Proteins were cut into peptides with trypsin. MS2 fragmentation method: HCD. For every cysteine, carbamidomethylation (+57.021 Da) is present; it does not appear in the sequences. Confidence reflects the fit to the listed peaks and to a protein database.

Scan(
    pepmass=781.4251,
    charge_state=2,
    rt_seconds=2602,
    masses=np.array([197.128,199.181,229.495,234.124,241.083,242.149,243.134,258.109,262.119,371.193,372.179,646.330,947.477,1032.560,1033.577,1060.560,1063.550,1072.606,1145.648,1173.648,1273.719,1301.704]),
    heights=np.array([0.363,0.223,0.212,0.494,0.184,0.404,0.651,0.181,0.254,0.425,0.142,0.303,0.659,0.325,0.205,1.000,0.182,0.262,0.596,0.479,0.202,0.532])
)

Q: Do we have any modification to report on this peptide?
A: No, there is none to report.

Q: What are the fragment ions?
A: 234.124 -> a2+ | 242.149 -> IQ internal | 243.134 -> y2-H2O+ | 258.109 -> QE internal | 262.119 -> b2+ | 371.193 -> y3-H2O+ | 372.179 -> y3-NH3+ | 646.330 -> b5+ | 947.477 -> b8+ | 1032.560 -> a9+ | 1060.560 -> b9+ | 1145.648 -> a10+ | 1173.648 -> b10+ | 1301.704 -> b11+

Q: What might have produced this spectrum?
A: NFDLRPGFIIQEL
Reliability: 99%

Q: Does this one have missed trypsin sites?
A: None.

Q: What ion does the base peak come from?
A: m/z 1060.560 is due to b9+, that is, the first 9 residues (NFDLRPGFI), charge 1+.

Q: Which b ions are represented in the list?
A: b2, b5, b8, b9, b10 and b11.